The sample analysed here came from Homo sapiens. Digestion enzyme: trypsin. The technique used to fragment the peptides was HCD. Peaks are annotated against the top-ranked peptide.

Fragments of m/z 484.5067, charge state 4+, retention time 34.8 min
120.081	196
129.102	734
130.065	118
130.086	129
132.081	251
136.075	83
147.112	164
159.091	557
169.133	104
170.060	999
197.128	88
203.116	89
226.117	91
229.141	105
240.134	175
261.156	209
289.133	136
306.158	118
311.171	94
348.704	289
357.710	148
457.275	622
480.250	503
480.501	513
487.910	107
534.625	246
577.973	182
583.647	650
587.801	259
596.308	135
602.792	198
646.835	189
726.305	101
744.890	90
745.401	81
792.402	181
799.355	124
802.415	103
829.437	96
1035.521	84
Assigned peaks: y1-H2O+ = 129.102; y14+++ = 583.647; y4+ = 457.275; immonium W = 159.091; p-NH3++++ 13C = 480.501; p-NH3++++ = 480.250; y6-H2O++ = 348.704; y13+++ = 534.625; y2+ = 261.156; b9-NH3++ = 602.792; immonium F = 120.081; y1+ = 147.112; y6++ = 357.710; y1-NH3+ = 130.086; a2+ = 306.158; y4++ = 229.141; internal-PV-CO = 169.133; y7+ = 829.437; internal-PVN = 311.171; internal-PV = 197.128; immonium Y = 136.075
Peptide matches:
1. WFVRPYEKDEKPVNK | near certain
Mods: none
Theoretical neutral mass: 1934.0050 Da
Precursor error: -3.8 ppm
Explained intensity: 63%
Bond coverage: 7 of 14
Protein: Mediator of RNA polymerase II transcription subunit 13-like (MED13L, Q71F56)
Position in protein: 145-159
Taxon: Homo sapiens
Neutral mass: 1933.998 Da